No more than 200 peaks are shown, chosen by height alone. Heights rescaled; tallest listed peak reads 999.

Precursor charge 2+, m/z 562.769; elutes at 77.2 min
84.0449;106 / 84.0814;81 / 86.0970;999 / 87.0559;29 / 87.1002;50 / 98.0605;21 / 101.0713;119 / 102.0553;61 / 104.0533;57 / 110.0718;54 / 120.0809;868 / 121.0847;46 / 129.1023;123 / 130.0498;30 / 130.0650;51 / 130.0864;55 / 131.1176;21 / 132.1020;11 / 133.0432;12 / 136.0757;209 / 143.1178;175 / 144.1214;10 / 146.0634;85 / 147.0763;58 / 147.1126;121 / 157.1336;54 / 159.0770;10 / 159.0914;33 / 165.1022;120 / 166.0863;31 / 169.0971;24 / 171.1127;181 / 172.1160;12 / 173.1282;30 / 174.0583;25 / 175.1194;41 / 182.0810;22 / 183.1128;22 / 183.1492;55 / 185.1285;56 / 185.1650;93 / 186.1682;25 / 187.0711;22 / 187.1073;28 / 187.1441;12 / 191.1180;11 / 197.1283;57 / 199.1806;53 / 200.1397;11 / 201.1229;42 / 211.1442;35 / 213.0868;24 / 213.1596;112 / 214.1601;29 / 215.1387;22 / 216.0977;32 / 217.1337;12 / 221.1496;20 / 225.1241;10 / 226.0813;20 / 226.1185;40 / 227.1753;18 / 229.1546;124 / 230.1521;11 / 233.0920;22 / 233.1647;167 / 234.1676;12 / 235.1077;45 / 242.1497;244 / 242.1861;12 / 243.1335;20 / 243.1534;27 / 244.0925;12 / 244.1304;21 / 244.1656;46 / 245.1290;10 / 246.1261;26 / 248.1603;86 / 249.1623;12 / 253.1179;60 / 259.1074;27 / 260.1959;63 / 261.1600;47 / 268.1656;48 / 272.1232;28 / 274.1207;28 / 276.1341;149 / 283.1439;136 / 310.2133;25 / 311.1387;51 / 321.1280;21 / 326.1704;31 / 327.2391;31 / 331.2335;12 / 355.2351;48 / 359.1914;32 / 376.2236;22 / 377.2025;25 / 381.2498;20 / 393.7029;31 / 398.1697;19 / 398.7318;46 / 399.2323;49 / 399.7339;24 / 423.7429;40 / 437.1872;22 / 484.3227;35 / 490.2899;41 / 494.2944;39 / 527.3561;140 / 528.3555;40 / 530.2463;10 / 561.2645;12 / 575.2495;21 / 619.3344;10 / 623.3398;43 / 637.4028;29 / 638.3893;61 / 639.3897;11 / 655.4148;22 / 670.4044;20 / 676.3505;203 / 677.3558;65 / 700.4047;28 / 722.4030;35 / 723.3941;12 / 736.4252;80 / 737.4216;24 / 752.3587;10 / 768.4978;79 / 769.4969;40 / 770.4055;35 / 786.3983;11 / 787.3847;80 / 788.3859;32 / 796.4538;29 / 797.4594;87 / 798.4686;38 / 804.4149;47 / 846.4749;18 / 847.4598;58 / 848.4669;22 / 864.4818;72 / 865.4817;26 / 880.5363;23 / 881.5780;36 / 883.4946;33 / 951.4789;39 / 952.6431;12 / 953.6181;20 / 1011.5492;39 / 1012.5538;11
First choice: [Acetyl]-MFQGELETK
Reliability: 0.99
Mods: acetylation on the N-terminus
Molecular formula: C49H77N11O17S
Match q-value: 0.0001
Protein match: Uncharacterized protein (GL50803_00137753, A8BYT7)
Protein positions: 1-9
Taxon: Giardia intestinalis
Observed mass: 1123.523 Da
Residues whose order the peaks leave open: none
Identified fragments: 147.1126 y1, 248.1603 y2, 377.2025 y3, 490.2899 y4, 619.3344 y5, 676.3505 y6, 804.4149 y7, 951.4789 y8, 174.0583 b1, 321.1280 b2, 129.1023 y1-H2O, 130.0864 y1-NH3, 230.1521 y2-H2O, 359.1914 y3-H2O, 786.3983 y7-H2O, 787.3847 y7-NH3, 393.7029 y7-H2O(2+), 146.0634 a1, 84.0449 imm(E-H2O), 84.0814 imm(K-NH3), 86.0970 imm(L/I), 101.0713 imm(Q), 102.0553 imm(E), 104.0533 imm(M), 120.0809 imm(F), 87.1002 imm(L/I) M+1, 121.0847 imm(F) M+1, 249.1623 y2 M+1, 677.3558 y6 M+1, 788.3859 y7-NH3 M+1
Likely co-fragmented peptide: GLALLQPAVLK (2+, m/z 561.87): 171.1127 b2, 242.1497 b3, 260.1959 y2, 355.2351 b4, 527.3561 y5, 655.4148 y6, 768.4978 y7, 881.5780 y8

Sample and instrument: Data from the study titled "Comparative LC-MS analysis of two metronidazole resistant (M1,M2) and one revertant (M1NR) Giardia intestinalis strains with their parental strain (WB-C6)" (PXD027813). Source organism: Giardia lamblia ATCC 50803. Sample details: material: trophozoite cells; medium: TYI-S-33; strain: WB-C6; genotype: parental, metronidazole sensitive. Cleavage enzyme: trypsin. Fragment spectra were generated by HCD and measured on Q Exactive Plus.